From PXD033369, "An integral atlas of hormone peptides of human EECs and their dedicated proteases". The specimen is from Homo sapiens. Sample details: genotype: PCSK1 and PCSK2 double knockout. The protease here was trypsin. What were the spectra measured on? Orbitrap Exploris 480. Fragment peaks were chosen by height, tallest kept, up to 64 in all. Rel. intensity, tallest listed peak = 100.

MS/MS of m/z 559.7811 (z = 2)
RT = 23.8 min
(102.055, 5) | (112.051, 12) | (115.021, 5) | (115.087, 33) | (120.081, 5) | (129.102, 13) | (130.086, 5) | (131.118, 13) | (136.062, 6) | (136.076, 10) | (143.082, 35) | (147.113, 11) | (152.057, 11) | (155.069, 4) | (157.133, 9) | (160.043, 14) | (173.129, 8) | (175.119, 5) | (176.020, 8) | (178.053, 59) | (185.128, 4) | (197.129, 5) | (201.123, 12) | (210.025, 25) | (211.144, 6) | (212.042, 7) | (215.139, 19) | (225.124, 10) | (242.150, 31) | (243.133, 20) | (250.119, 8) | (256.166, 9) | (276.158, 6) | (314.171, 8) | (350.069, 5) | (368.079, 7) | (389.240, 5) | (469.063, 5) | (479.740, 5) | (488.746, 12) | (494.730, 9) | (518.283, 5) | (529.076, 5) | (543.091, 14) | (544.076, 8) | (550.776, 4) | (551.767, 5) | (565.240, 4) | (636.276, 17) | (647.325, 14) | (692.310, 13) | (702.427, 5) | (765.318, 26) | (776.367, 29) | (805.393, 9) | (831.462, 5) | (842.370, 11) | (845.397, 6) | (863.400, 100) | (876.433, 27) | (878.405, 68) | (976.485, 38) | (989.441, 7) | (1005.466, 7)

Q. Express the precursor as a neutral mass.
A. 1117.548 Da, found by subtracting 1.00728 from the m/z and multiplying the difference by 2.

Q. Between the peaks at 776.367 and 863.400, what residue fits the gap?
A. The peaks are 87.033 apart, matching serine (S) with residue mass 87.032.

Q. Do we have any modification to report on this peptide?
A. No, none to report.

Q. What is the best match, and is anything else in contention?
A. AALSEEELEK
ID confidence: 99%

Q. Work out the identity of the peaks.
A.
- y1, 147.11
- y2, 276.16
- y3, 389.24
- y4, 518.28
- y5, 647.33
- y6, 776.37
- y7, 863.40
- y8, 976.49
- y8^2, 488.75
- b2, 143.08
- b3, 256.17
- y1-H2O, 129.10
- y1-NH3, 130.09
- y7-H2O, 845.40
- y8-H2O^2, 479.74
- a2, 115.09
- prec-H2O^2, 550.78
- imm(E), 102.06
Probable second peptide in the scan: LEAIEDDSVK (2+), giving b2 243.13, b3 314.17, y6 692.31, y7 805.39, y8 876.43